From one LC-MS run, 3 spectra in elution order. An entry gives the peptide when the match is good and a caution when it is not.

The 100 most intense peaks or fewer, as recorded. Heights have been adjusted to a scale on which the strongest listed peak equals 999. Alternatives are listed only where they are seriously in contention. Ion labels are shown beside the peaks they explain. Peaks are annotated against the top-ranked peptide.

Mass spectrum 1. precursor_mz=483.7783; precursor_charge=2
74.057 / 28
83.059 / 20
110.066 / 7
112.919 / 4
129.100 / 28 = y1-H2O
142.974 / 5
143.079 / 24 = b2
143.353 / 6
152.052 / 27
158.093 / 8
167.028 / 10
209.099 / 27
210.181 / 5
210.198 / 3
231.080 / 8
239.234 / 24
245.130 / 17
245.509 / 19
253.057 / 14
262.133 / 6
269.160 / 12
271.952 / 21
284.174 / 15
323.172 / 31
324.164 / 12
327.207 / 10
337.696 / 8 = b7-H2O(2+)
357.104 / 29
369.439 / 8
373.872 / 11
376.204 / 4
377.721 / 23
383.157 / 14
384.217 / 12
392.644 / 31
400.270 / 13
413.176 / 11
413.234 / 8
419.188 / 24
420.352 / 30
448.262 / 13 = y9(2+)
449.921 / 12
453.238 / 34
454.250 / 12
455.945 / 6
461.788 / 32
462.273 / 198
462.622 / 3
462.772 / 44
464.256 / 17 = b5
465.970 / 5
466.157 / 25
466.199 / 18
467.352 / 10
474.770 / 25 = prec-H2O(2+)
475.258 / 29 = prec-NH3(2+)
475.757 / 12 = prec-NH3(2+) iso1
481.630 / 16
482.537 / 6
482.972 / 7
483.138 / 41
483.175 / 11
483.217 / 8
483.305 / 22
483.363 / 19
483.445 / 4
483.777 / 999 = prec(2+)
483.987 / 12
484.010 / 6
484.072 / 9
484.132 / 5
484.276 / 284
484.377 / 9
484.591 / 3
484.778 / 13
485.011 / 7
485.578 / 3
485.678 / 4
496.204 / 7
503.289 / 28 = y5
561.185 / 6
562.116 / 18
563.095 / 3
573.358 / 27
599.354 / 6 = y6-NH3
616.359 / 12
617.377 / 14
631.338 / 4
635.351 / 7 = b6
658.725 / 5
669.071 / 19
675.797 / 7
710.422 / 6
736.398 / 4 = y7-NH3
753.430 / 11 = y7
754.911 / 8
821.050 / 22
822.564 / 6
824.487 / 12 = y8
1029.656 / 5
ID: AAAHLK[+43.0058]GGAK (0.35) or something else (0.65)

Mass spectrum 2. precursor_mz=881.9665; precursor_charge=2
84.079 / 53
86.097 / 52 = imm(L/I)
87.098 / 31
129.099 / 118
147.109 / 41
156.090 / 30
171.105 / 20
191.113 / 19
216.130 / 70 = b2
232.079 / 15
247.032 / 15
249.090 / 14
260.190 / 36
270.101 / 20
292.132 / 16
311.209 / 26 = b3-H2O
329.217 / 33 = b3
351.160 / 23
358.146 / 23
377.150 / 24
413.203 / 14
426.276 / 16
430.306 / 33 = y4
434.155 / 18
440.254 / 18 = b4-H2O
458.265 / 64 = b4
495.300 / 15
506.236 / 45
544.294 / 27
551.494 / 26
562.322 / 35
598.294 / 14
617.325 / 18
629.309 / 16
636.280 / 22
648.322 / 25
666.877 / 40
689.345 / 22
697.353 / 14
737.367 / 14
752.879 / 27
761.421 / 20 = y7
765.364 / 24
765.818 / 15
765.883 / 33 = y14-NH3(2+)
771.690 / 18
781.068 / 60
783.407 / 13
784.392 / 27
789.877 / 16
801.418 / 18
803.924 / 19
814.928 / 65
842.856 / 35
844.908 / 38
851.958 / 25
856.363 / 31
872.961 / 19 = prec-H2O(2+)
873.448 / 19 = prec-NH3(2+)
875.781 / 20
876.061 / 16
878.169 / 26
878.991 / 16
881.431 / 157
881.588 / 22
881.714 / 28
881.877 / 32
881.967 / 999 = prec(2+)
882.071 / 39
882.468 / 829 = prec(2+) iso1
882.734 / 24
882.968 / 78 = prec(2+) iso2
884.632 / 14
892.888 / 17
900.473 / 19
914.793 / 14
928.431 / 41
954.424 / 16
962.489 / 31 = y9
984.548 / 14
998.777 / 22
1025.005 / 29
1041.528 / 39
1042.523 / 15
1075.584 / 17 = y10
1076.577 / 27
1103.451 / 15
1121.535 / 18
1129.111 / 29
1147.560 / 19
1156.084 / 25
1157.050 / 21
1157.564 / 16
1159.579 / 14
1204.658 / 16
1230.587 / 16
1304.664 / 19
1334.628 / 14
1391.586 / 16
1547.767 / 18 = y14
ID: SKIETELSNICDGILK (0.99)

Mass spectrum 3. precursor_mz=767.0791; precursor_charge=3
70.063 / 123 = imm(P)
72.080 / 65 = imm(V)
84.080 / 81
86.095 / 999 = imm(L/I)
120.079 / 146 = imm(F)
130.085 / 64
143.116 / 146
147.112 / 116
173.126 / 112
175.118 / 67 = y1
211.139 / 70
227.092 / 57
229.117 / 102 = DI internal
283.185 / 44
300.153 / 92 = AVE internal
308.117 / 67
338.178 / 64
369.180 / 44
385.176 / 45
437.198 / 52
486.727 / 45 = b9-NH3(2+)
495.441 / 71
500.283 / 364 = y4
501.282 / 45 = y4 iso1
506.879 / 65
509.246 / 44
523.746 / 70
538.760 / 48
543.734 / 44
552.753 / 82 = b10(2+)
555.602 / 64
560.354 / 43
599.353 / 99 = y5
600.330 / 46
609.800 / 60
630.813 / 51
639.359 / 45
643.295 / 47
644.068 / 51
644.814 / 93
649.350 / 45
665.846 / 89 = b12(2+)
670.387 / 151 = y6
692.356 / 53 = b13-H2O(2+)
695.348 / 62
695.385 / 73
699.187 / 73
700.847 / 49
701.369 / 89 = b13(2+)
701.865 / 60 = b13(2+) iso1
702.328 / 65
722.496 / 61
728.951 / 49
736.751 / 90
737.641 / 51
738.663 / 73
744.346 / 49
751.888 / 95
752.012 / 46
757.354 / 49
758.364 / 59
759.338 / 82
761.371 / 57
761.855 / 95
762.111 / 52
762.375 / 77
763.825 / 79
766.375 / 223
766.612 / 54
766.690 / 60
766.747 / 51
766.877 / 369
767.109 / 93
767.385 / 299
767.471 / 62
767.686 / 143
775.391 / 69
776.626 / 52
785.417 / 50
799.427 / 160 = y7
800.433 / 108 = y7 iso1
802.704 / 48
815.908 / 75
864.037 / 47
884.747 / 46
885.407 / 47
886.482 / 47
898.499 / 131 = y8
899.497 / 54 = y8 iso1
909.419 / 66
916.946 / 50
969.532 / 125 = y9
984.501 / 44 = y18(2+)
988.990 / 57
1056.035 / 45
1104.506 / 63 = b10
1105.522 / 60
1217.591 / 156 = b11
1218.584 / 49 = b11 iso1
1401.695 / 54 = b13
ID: AFIHANSFTDIIAVEAVPLDR (0.99)

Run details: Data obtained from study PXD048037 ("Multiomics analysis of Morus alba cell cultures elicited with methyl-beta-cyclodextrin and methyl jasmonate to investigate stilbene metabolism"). In terms of species, the sample is from Morus alba. Recorded for this sample: material: suspension culture cells; extract: total protein, phenol extraction, tryptic digest. The sample was digested using trypsin. Tandem mass spectra were obtained on 6550 iFunnel Q-TOF LC/MS by means of CID fragmentation.